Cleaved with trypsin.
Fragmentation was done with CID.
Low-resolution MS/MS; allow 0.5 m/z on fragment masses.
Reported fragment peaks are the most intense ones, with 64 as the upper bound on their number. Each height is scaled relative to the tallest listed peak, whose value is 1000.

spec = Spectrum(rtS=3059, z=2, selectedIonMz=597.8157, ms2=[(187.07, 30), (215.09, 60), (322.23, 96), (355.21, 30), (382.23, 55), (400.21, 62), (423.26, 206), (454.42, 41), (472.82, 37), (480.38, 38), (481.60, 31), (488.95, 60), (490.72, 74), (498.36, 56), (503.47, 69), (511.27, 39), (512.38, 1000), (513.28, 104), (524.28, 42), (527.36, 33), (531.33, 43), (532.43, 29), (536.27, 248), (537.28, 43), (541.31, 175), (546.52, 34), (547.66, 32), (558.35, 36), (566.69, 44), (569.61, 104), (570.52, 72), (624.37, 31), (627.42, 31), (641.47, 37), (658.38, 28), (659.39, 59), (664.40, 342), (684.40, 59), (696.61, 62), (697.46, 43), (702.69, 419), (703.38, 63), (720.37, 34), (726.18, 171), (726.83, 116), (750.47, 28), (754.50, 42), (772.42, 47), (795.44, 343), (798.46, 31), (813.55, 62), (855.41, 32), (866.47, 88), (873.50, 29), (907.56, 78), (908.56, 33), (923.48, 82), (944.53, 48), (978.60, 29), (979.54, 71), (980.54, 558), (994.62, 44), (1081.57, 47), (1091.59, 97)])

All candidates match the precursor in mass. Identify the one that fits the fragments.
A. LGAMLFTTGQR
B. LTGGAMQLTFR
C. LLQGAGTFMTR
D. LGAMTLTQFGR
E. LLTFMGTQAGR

The answer is B. The matched b and y ions number 4 for A, 17 for B, 4 for C, 3 for D and 4 for E.

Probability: 0.99
Annotation: 187.07 a2, 215.09 b2, 322.23 y2, 382.23 b5-18, 400.21 b5, 423.26 y3, 490.72 y9^2, 531.33 b6, 536.27 y4, 537.28 y4 13C, 541.31 y10^2, 659.39 b7, 664.40 y5, 754.50 b8-18, 772.42 b8, 795.44 y6, 855.41 b9-18, 866.47 y7, 873.50 b9, 923.48 y8, 980.54 y9, 1081.57 y10